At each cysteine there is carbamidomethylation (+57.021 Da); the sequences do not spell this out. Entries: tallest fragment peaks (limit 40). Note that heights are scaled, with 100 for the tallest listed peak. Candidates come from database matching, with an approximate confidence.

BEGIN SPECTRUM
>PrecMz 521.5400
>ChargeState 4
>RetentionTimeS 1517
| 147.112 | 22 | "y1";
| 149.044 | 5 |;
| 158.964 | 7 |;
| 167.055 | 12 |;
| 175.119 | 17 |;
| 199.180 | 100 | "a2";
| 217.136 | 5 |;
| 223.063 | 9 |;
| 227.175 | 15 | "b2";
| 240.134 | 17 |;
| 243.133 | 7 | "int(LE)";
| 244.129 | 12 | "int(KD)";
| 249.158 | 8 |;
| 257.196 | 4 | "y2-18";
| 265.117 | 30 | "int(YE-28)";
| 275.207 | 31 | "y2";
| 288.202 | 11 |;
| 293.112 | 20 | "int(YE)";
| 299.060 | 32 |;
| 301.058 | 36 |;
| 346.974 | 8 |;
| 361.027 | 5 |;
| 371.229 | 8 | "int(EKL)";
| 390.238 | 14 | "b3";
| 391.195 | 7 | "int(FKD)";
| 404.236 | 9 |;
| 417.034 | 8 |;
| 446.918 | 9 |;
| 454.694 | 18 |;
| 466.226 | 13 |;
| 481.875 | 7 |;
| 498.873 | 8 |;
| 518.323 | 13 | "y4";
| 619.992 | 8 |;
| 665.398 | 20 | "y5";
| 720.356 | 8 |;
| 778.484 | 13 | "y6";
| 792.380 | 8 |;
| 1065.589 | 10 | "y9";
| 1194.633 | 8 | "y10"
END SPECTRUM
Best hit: LIYEEKLEASELFKDKK (near certain)
Modifications: none
Molecular formula: C96H155N21O30
Theoretical neutral mass: 2082.1249 Da
Bonds covered: 9 of 16
Protein: Unconventional myosin-Ib (MYO1B, O43795)
Species: Homo sapiens
Neutral mass: 2082.131 Da

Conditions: The sample analysed here came from Homo sapiens. Digest: trypsin. How were the ions fragmented? By HCD.